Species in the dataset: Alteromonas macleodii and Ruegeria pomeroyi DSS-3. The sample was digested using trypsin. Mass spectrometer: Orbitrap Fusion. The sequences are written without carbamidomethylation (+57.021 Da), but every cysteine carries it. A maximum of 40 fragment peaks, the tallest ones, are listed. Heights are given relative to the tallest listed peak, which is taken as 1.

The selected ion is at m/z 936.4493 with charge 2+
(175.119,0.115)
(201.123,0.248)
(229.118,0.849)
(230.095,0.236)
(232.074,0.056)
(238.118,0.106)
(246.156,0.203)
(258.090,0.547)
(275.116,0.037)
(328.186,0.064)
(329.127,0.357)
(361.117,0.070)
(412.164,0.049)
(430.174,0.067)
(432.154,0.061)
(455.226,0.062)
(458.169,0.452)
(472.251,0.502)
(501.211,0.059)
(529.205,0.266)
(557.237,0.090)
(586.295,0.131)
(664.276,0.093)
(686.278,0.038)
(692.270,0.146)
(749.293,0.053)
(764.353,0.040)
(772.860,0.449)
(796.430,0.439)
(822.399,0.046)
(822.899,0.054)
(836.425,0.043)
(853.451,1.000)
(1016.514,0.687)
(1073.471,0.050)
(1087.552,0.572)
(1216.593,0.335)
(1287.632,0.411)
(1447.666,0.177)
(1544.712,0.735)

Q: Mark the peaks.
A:
ion	m/z
y_1	175.119
y_2	246.156
y_4	472.251
y_5	586.295
y_7	796.430
y_8	853.451
y_9	1016.514
y_10	1087.552
y_11	1216.593
y_12	1287.632
y_13	1447.666
y_14	1544.712
y_14(2+)	772.860
y_15(2+)	822.399
b_2	229.118
b_3	328.186
y_4-NH3	455.226
y_8-NH3	836.425
y_14-NH3(2+)	764.353
a_2	201.123
internal PC-CO	230.095
internal CA	232.074
internal PC	258.090
internal PCA	329.127
internal CAE	361.117
internal CAEA	432.154
internal PCAE	458.169
internal PCAEA	529.205
internal PCAEAY	692.270
y_15(2+) M+1	822.899

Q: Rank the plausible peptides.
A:
1. VEVPCAEAYGPLNPEAR (almost certain)

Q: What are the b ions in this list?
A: b2 and b3.